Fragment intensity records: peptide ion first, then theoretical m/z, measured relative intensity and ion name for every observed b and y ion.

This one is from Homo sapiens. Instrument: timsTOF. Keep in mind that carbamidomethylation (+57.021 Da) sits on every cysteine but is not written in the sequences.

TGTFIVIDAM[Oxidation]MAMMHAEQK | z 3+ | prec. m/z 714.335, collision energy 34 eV
Peak: 260.124, Intensity: 49 <b3>
Peak: 404.214, Intensity: 26 <y3>
Peak: 612.310, Intensity: 78 <y5>
Peak: 761.830, Intensity: 43 <y13++>
Peak: 811.364, Intensity: 100 <y14++>
Peak: 847.456, Intensity: 48 <b8>
Peak: 867.906, Intensity: 57 <y15++>
Peak: 869.395, Intensity: 62 <b16++>
Peak: 874.391, Intensity: 61 <y7>
Peak: 941.440, Intensity: 56 <y16++>
Peak: 945.428, Intensity: 43 <y8>

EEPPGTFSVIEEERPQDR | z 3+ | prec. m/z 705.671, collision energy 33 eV
Peak: 259.092, Intensity: 54 <b2>
Peak: 356.145, Intensity: 36 <b3>
Peak: 586.289, Intensity: 45 <y9++>
Peak: 752.873, Intensity: 36 <y12++>
Peak: 831.908, Intensity: 32 <y14++>
Peak: 880.434, Intensity: 100 <y15++>
Peak: 928.961, Intensity: 46 <y16++>
Peak: 929.444, Intensity: 52 <y7>

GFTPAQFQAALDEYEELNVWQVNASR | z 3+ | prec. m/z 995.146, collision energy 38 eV
Peak: 262.151, Intensity: 53 <y2>
Peak: 306.145, Intensity: 52 <b3>
Peak: 333.188, Intensity: 59 <y3>
Peak: 447.231, Intensity: 81 <y4>
Peak: 474.235, Intensity: 47 <b5>
Peak: 480.257, Intensity: 46 <y8++>
Peak: 537.278, Intensity: 57 <y9++>
Peak: 546.299, Intensity: 71 <y5>
Peak: 602.293, Intensity: 43 <b6>
Peak: 658.341, Intensity: 43 <y11++>
Peak: 674.358, Intensity: 29 <y6>
Peak: 749.362, Intensity: 42 <b7>
Peak: 860.437, Intensity: 100 <y7>
Peak: 877.420, Intensity: 36 <b8>
Peak: 948.457, Intensity: 77 <b9>
Peak: 959.506, Intensity: 35 <y8>
Peak: 1019.495, Intensity: 41 <b10>
Peak: 1054.008, Intensity: 39 <y18++>
Peak: 1073.549, Intensity: 54 <y9>
Peak: 1132.579, Intensity: 26 <b11>
Peak: 1186.633, Intensity: 30 <y10>
Peak: 1191.572, Intensity: 40 <y20++>
Peak: 1247.605, Intensity: 47 <b12>
Peak: 1291.120, Intensity: 21 <y22++>
Peak: 1315.675, Intensity: 21 <y11>
Peak: 1339.646, Intensity: 55 <y23++>
Peak: 1444.718, Intensity: 16 <y12>
Peak: 1539.711, Intensity: 21 <b14>
Peak: 1607.781, Intensity: 18 <y13>
Peak: 1668.754, Intensity: 12 <b15>

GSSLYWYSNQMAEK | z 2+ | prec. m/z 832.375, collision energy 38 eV
Peak: 276.155, Intensity: 46 <y2>
Peak: 345.177, Intensity: 74 <b4>
Peak: 347.193, Intensity: 61 <y3>
Peak: 478.233, Intensity: 100 <y4>
Peak: 508.240, Intensity: 34 <b5>
Peak: 694.320, Intensity: 37 <b6>
Peak: 720.334, Intensity: 70 <y6>
Peak: 807.367, Intensity: 44 <y7>
Peak: 857.383, Intensity: 33 <b7>
Peak: 944.415, Intensity: 52 <b8>
Peak: 970.430, Intensity: 98 <y8>
Peak: 1058.458, Intensity: 34 <b9>
Peak: 1156.509, Intensity: 81 <y9>
Peak: 1319.573, Intensity: 70 <y10>

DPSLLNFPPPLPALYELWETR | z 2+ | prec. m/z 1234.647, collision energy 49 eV
Peak: 276.167, Intensity: 15 <y2>
Peak: 413.203, Intensity: 28 <b4>
Peak: 526.287, Intensity: 30 <b5>
Peak: 591.289, Intensity: 30 <y4>
Peak: 640.330, Intensity: 30 <b6>
Peak: 704.373, Intensity: 52 <y5>
Peak: 787.398, Intensity: 100 <b7>
Peak: 833.415, Intensity: 14 <y6>
Peak: 884.451, Intensity: 36 <b8>
Peak: 996.479, Intensity: 17 <y7>
Peak: 1109.563, Intensity: 14 <y8>
Peak: 1180.600, Intensity: 10 <y9>
Peak: 1277.652, Intensity: 10 <y10>
Peak: 1487.789, Intensity: 7 <y12>
Peak: 1584.842, Intensity: 14 <y13>
Peak: 1681.895, Intensity: 17 <y14>

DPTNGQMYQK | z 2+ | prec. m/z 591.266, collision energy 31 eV
Peak: 314.135, Intensity: 100 <b3>
Peak: 428.178, Intensity: 35 <b4>
Peak: 569.275, Intensity: 89 <y4>
Peak: 613.258, Intensity: 35 <b6>
Peak: 697.334, Intensity: 27 <y5>
Peak: 744.298, Intensity: 29 <b7>
Peak: 754.355, Intensity: 45 <y6>
Peak: 868.398, Intensity: 48 <y7>
Peak: 969.446, Intensity: 37 <y8>

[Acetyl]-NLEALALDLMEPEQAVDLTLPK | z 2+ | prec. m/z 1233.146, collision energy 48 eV
Peak: 244.166, Intensity: 50 <y2>
Peak: 399.187, Intensity: 100 <b3>
Peak: 458.297, Intensity: 90 <y4>
Peak: 571.381, Intensity: 57 <y5>
Peak: 583.309, Intensity: 54 <b5>
Peak: 654.346, Intensity: 51 <b6>
Peak: 686.408, Intensity: 49 <y6>
Peak: 767.430, Intensity: 44 <b7>
Peak: 785.477, Intensity: 35 <y7>
Peak: 995.541, Intensity: 32 <b9>
Peak: 1126.581, Intensity: 24 <b10>
Peak: 1210.668, Intensity: 62 <y11>
Peak: 1255.624, Intensity: 42 <b11>
Peak: 1470.751, Intensity: 41 <y13>

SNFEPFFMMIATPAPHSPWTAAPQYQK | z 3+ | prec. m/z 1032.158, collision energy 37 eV
Peak: 349.151, Intensity: 38 <b3>
Peak: 478.193, Intensity: 100 <b4>
Peak: 575.246, Intensity: 25 <b5>
Peak: 663.346, Intensity: 36 <y5>
Peak: 722.314, Intensity: 49 <b6>
Peak: 805.420, Intensity: 37 <y7>
Peak: 839.920, Intensity: 42 <y15++>
Peak: 890.444, Intensity: 29 <y16++>
Peak: 906.468, Intensity: 23 <y8>
Peak: 925.963, Intensity: 39 <y17++>
Peak: 982.505, Intensity: 31 <y18++>
Peak: 1000.423, Intensity: 22 <b8>
Peak: 1048.025, Intensity: 56 <y19++>
Peak: 1113.545, Intensity: 42 <y20++>
Peak: 1187.080, Intensity: 27 <y21++>
Peak: 1216.564, Intensity: 24 <b22++>
Peak: 1309.140, Intensity: 53 <y23++>
Peak: 1315.585, Intensity: 53 <b11>
Peak: 1373.661, Intensity: 26 <y24++>
Peak: 1416.633, Intensity: 20 <b12>
Peak: 1447.196, Intensity: 35 <y25++>